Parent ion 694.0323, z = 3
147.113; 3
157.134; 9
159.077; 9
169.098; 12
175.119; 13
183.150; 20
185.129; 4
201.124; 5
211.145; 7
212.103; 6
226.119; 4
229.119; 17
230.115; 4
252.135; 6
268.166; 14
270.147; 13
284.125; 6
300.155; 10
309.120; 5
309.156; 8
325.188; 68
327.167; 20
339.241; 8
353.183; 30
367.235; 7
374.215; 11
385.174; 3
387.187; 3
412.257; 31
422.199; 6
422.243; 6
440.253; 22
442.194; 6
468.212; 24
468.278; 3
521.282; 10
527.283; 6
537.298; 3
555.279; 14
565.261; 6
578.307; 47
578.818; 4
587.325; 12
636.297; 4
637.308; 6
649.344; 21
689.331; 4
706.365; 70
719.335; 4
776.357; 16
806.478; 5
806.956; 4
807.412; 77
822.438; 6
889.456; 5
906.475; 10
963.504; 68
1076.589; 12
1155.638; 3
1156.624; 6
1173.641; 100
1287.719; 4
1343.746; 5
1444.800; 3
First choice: (pyro)-QGAIDPATGLPIGVTGAGFAQR [0.99]
Modifications: cyclisation to pyroglutamate on the N-terminus
Molecular formula: C92H146N26O29
Bonds covered: 16 of 21
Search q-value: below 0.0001
Protein match: Matrin-type domain-containing protein (FUG_LOCUS257691, A0A4E9DY66)
Residues: 496-517
Organism: Gibberella zeae
Precursor neutral mass: 2079.075 Da
Residues the ladder does not order: Q1-I4, G9-L10, A20-Q21
Labelled peaks: [(157.13, "int. AI-CO"), (159.08, "int. TG"), (169.10, "int. PA"), (175.12, "y1"), (183.15, "int. LP-CO"), (185.13, "int. AI"), (201.12, "int. VT"), (211.15, "int. LP"), (212.10, "a3"), (229.12, "int. ID"), (230.12, "int. ATG"), (252.14, "int. PAT-H2O"), (268.17, "int. GLP"), (270.15, "int. PAT"), (284.13, "int. DPA"), (300.16, "int. AID"), (325.19, "a4"), (327.17, "int. PATG"), (353.18, "b4"), (367.24, "int. PIGV"), (374.22, "y3"), (385.17, "int. DPAT"), (440.25, "int. PATGL"), (468.21, "b5"), (521.28, "y4"), (565.26, "b6"), (578.31, "y5"), (587.33, "y12(2+)"), (636.30, "b7"), (649.34, "y6"), (706.37, "y7"), (719.34, "b8-H2O"), (776.36, "b9-H2O"), (807.41, "y8"), (906.48, "y9"), (963.50, "y10"), (1076.59, "y11"), (1155.64, "y12-H2O"), (1156.62, "y12-NH3"), (1173.64, "y12"), (1343.75, "y14"), (1444.80, "y15")]

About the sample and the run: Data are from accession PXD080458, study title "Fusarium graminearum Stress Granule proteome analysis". The material is from Fusarium graminearum. The digesting enzyme was trypsin. Instrument used: Q Exactive.